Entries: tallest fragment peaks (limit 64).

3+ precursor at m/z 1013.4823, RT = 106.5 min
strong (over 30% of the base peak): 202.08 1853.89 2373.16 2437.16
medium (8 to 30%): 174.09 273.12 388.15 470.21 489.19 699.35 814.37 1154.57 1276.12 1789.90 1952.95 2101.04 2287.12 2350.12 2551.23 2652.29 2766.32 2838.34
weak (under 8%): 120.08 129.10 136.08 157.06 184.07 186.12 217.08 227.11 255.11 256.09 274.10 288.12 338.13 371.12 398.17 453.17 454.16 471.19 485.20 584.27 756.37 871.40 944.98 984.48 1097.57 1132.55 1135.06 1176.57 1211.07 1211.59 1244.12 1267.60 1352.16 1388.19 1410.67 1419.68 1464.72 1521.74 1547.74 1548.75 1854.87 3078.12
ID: NSADTISSYFVGKM[Oxidation]YFNLIDTK[Carbamidomethyl]C[Carbamidomethyl]YK, 0.45; alternatively NSADTISSYFVGKM[Oxidation]YFNLID[Carbamidomethyl]TKC[Carbamidomethyl]YK, 0.30
These differ only in where the modification sits.
Observed mass: 3037.425 Da
Fragment assignments for the leading candidate: [(2437.16, "y19"), (1853.89, "y14"), (2373.16, "y19-CH4SO"), (202.08, "b2"), (2766.32, "y22"), (1952.95, "y15"), (2350.12, "y18"), (1789.90, "y14-CH4SO"), (273.12, "b3"), (1276.12, "b22-H2O++"), (174.09, "a2"), (388.15, "b4"), (489.19, "b5"), (2551.23, "b22-H2O"), (470.21, "y3"), (471.19, "b5-H2O"), (756.37, "y5"), (371.12, "b4-NH3"), (1410.67, "y23-NH3++"), (288.12, "internal-ADT"), (584.27, "b6-H2O"), (255.11, "b3-H2O"), (1521.74, "y11"), (274.10, "internal-SAD"), (136.08, "imm. Y"), (984.48, "y7"), (485.20, "internal-SSYF"), (217.08, "internal-DT"), (871.40, "y6"), (129.10, "y1-H2O"), (186.12, "internal-GK"), (120.08, "imm. F"), (338.13, "internal-SSY"), (1097.57, "y8"), (184.07, "b2-H2O"), (398.17, "internal-SYF"), (256.09, "b3-NH3")]

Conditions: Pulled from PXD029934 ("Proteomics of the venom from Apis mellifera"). Species of origin: Apis mellifera. Experimental condition: material: crude venom. The protein sample was treated with trypsin for digestion. These spectra were measured on Q Exactive HF-X.